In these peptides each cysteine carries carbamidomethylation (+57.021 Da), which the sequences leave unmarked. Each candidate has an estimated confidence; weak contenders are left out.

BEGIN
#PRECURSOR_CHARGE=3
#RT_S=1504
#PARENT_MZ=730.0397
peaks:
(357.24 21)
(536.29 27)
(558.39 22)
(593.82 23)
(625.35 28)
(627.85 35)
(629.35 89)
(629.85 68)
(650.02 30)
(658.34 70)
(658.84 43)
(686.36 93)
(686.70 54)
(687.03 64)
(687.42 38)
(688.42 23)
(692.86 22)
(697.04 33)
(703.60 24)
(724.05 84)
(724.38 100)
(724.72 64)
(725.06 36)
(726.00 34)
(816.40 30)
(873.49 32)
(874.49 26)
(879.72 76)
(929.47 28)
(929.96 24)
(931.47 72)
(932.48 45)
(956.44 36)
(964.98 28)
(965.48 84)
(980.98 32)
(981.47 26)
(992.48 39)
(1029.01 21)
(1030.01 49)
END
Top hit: VKESKEETPGTEWEKVAQL [99%]
Modifications: none; Mass error: -4.0 ppm; Matched intensity: 36%; Bond coverage: 9 of 18; Protein match: Clathrin light chain B (CLTB, P09497); Taxon: Homo sapiens
Fragment annotation: b3 at 357.24, y5 at 558.39, b11++ at 593.82, y11++ at 629.35, b12++ at 658.34, precursor-H2O+++ at 724.38, y7 at 873.49, b16++ at 929.47, b8 at 931.47, b8 13C at 932.48, b17++ at 965.48, y17++ at 980.98, b18++ at 1029.01

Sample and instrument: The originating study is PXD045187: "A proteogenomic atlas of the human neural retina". The sample was prepared from Homo sapiens. Sample details: material: neural retina; clinical group: healthy (no visual impairment). Digestion was done with chymotrypsin. The measurements were made on timsTOF Pro 2. Fragments were measured at unit resolution, so match them within 0.5 m/z.